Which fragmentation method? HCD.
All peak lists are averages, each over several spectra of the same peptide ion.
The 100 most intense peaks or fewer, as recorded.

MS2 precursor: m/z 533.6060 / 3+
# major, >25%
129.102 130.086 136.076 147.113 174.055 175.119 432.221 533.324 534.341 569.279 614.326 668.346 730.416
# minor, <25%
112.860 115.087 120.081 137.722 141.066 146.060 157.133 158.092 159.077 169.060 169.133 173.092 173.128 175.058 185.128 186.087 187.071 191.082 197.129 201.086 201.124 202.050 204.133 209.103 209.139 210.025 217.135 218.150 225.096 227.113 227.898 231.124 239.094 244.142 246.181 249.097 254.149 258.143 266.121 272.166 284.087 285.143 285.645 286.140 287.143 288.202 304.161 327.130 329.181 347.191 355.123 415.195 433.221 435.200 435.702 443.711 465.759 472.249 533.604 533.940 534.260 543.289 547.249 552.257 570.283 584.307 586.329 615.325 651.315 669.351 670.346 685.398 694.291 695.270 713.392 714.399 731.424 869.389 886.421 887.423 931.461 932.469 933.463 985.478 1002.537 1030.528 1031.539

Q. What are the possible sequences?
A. SRVEAAVW(diox)VHQER (confidence 0.99)

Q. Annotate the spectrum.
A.
m/z 158.092: y1-NH3
m/z 173.092: internal EA-CO
m/z 175.119: y1
m/z 201.086: internal EA
m/z 227.113: b2-NH3
m/z 244.142: b2
m/z 266.121: internal HQ
m/z 285.143: y4 2+
m/z 285.645: y4 2+ isotope
m/z 304.161: y2
m/z 415.195: y3-NH3
m/z 432.221: y3
m/z 433.221: y3 isotope
m/z 435.200: y6-NH3 2+
m/z 435.702: y6-NH3 2+ isotope
m/z 443.711: y6 2+
m/z 472.249: b4
m/z 533.604: parent 3+
m/z 543.289: b5
m/z 552.257: y4-NH3
m/z 569.279: y4
m/z 570.283: y4 isotope
m/z 586.329: a6
m/z 614.326: b6
m/z 615.325: b6 isotope
m/z 651.315: y5-NH3
m/z 668.346: y5
m/z 669.351: y5 isotope
m/z 670.346: y5 2nd isotope
m/z 685.398: a7
m/z 713.392: b7
m/z 714.399: b7 isotope
m/z 869.389: y6-NH3
m/z 886.421: y6
m/z 887.423: y6 isotope
m/z 931.461: b8
m/z 932.469: b8 isotope
m/z 933.463: b8 2nd isotope
m/z 985.478: y7
m/z 1002.537: a9
m/z 1030.528: b9
m/z 1031.539: b9 isotope

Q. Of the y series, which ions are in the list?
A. y1, y2, y3, y4, y5, y6 and y7.

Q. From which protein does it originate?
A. Nitrate/nitrite response regulator protein NarL (narL, P0AF28), residues 202 to 214.

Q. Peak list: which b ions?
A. b2, b4, b5, b6, b7, b8 and b9.